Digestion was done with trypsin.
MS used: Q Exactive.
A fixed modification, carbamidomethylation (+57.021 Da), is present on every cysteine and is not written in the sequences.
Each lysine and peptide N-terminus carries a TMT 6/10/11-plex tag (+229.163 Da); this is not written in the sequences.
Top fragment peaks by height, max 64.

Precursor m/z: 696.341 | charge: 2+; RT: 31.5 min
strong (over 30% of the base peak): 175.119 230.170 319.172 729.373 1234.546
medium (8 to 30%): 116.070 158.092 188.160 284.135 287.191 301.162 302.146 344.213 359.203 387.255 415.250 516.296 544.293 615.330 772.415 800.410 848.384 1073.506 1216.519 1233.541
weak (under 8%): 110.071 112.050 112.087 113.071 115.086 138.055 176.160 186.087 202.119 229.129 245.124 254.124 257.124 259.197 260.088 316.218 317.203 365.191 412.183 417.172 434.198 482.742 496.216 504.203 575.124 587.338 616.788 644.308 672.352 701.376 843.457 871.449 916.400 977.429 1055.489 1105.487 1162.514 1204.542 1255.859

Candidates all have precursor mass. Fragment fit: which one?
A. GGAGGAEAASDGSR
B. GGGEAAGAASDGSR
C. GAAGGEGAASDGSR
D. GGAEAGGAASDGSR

GGAEAGGAASDGSR, choice D. A count of matched b and y ions gives 12 for A, 12 for B, 10 for C and 16 for D.

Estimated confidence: almost certain, 99%
Peaks accounted for: 319.172 [y3], 230.170 [whole tag], 175.119 [y1], 729.373 [b7], 544.293 [b4], 158.092 [y1-NH3], 800.410 [b8], 848.384 [y10], 615.330 [b5], 387.255 [a3], 1073.506 [b11], 516.296 [a4], 415.250 [b3], 344.213 [b2], 287.191 [b1], 772.415 [a8], 302.146 [y3-NH3], 301.162 [y3-H2O], 672.352 [b6], 112.087 [imm. R-NH3], 871.449 [b9], 245.124 [y2-NH3], 257.124 [internal AGGA], 260.088 [internal SDG], 1105.487 [y13], 504.203 [y5-NH3], 186.087 [internal AGG], 1055.489 [b11-H2O], 587.338 [a5], 417.172 [y4-NH3], 434.198 [y4], 316.218 [a2], 701.376 [a7], 977.429 [y11], 259.197 [a1], 843.457 [a9]